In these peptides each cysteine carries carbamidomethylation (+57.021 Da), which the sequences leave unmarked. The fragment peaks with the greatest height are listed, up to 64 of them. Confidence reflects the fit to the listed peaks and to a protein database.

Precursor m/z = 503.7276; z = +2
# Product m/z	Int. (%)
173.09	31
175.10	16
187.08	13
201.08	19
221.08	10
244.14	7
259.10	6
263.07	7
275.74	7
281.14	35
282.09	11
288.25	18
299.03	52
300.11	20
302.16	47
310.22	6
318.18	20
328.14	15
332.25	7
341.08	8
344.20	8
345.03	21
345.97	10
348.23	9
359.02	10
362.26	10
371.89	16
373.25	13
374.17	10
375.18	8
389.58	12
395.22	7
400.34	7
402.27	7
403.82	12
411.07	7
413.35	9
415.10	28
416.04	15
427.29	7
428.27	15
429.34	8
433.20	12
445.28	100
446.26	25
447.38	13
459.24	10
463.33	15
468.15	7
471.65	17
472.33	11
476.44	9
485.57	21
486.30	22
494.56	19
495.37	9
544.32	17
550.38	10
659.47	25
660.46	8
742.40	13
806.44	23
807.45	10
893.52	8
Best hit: AEM[Oxidation]DVPNSK
Confidence: 0.98
Close rivals: none
Chemical formula: C40H67N11O17S; Theoretical neutral mass: 1005.4437 Da; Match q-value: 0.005; Precursor neutral mass: 1005.441 Da
Matched peaks: 173.09 [a2], 201.08 [b2], 348.23 [b3 or y3], 403.82 [y7²⁺], 427.29 [y4-H2O], 428.27 [y4-NH3], 445.28 [y4], 446.26 [y4 iso1], 463.33 [b4], 468.15 [y8²⁺], 544.32 [y5 or b5-H2O], 659.47 [y6 or b6], 806.44 [y7], 807.45 [y7 iso1]

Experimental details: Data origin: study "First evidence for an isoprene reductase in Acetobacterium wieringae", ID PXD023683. Sample details: organism: enrichment culture (Acetobacterium wieringae and Comamonas sp.); material: cells; medium: H2/bicarbonate minimal medium; treatment: isoprene; time: 10 days. Proteolysis was carried out with trypsin. Which instrument and fragmentation? Orbitrap Fusion Lumos and HCD. Fragment tolerance: 0.5 m/z.